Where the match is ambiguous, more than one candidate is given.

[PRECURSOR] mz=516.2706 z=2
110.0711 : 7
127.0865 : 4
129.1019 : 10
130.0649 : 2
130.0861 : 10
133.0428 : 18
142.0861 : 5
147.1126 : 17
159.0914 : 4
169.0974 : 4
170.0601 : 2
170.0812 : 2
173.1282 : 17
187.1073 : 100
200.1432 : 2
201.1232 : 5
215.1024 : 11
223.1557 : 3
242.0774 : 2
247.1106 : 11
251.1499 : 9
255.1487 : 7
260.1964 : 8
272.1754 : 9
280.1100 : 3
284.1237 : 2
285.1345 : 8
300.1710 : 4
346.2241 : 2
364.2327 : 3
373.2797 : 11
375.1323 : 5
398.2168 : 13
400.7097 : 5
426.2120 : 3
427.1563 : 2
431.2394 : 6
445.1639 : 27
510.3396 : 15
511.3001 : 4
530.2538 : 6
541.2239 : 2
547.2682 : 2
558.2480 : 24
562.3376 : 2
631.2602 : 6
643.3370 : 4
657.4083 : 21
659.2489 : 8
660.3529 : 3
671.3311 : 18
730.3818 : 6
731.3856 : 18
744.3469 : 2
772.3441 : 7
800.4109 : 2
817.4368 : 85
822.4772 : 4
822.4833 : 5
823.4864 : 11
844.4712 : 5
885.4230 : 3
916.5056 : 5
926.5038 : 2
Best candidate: DVC(cam)FHLLK (99%)
Modified residues: carbamidomethylation on C3
Cleavages seen: 7 of 7
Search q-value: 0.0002
Observed mass: 1030.527 Da
Residues whose order the peaks leave open: none
Fragment assignments:
- immonium H, 110.0711
- y1-H2O, 129.1019
- y1-NH3, 130.0861
- immonium C(cam), 133.0428
- y1, 147.1126
- a2, 187.1073
- b2, 215.1024
- int. HL-CO, 223.1557
- int. HL, 251.1499
- y2, 260.1964
- int. FH, 285.1345
- int. HLL, 364.2327
- y3, 373.2797
- b3, 375.1323
- int. FHL, 398.2168
- y6-NH3²⁺, 400.7097
- int. C(cam)FH, 445.1639
- y4, 510.3396
- int. FHLL, 511.3001
- int. C(cam)FHL, 558.2480
- y5, 657.4083
- a6, 744.3469
- b6, 772.3441
- y6-NH3, 800.4109
- y6, 817.4368
- b7, 885.4230
- y7, 916.5056

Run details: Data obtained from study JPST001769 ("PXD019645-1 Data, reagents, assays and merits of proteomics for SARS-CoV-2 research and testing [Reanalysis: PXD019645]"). The digesting enzyme was trypsin. Mass spectrometer: Orbitrap Fusion Lumos.